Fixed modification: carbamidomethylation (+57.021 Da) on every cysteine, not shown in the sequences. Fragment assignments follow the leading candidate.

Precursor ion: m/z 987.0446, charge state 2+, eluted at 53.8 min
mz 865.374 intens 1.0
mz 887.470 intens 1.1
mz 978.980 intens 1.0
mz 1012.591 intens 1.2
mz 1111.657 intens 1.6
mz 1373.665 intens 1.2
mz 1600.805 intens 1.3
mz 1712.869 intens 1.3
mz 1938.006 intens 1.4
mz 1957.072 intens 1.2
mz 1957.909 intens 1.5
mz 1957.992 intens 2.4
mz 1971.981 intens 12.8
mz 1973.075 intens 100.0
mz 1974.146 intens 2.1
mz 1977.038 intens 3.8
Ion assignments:
y15++ 887.47
b12 1373.67
b14 1600.81
precursor 1973.08
Candidate: KAWNESTSEILNNLILK
Conf.: uncertain, 60%
Lower-ranked matches: another sequence or form [uncertain, 40%]
Observed mass: 1972.075 Da

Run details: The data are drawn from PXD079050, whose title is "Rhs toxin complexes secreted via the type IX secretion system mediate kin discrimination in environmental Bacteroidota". Organism: Chryseobacterium nematophagum. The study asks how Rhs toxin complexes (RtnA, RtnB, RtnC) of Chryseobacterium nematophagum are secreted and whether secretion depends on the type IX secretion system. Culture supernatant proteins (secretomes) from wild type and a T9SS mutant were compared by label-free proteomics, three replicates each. Experimental condition: material: culture supernatant (secreted proteins); time: overnight culture; extract: TCA precipitation. The protease used was trypsin. What were the spectra measured on? timsTOF HT.